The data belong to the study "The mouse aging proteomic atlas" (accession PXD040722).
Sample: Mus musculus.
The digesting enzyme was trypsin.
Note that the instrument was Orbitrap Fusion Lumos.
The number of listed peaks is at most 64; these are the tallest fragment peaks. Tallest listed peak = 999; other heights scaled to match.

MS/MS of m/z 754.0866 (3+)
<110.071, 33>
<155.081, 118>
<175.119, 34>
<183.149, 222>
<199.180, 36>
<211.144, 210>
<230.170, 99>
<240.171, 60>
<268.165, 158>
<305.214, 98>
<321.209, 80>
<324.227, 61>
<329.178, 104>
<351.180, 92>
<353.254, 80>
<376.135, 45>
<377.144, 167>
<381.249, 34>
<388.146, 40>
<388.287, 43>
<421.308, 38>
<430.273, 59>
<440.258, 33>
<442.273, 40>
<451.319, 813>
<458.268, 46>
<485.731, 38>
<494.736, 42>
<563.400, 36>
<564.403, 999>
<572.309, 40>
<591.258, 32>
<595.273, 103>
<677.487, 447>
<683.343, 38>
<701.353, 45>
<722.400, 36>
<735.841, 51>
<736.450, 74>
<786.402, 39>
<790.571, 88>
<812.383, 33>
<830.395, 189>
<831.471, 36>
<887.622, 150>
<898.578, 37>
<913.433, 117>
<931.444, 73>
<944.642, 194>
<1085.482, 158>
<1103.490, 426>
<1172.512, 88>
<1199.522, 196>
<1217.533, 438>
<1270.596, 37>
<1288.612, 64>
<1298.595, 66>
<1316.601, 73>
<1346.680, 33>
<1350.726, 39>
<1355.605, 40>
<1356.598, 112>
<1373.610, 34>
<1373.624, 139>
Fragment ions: {"y1": 451.319, "y2": 564.403, "y3": 677.487, "y4": 790.571, "y5": 887.622, "y6": 944.642, "b1": 458.268, "b2": 572.309, "b3": 701.353, "b3²⁺": 351.180, "b4": 830.395, "b5": 931.444, "b6²⁺": 494.736, "b7": 1103.490, "b8": 1217.533, "b9": 1316.601, "b10": 1373.624, "b11²⁺": 735.841, "b3-H2O": 683.343, "b4-H2O": 812.383, "b5-H2O": 913.433, "b6-H2O²⁺": 485.731, "b7-H2O": 1085.482, "b8-H2O": 1199.522, "b9-H2O": 1298.595, "b10-H2O": 1355.605, "b10-NH3": 1356.598, "a1": 430.273, "a9": 1288.612, "internal-GP": 155.081, "internal-PL-CO": 183.149, "internal-PL": 211.144, "internal-GPL": 268.165, "internal-PLI": 324.227, "internal-GPLI": 381.249, "internal-TGDN": 388.146, "H immonium": 110.071, "whole tag": 305.214}
Ranked matches:
1. (tmtpro)-H(ox)NEETGDNVGPLIIK(tmtpro) (favoured, 75%)
2. another sequence or form (outside chance, 25%)
Neutral mass: 2259.238 Da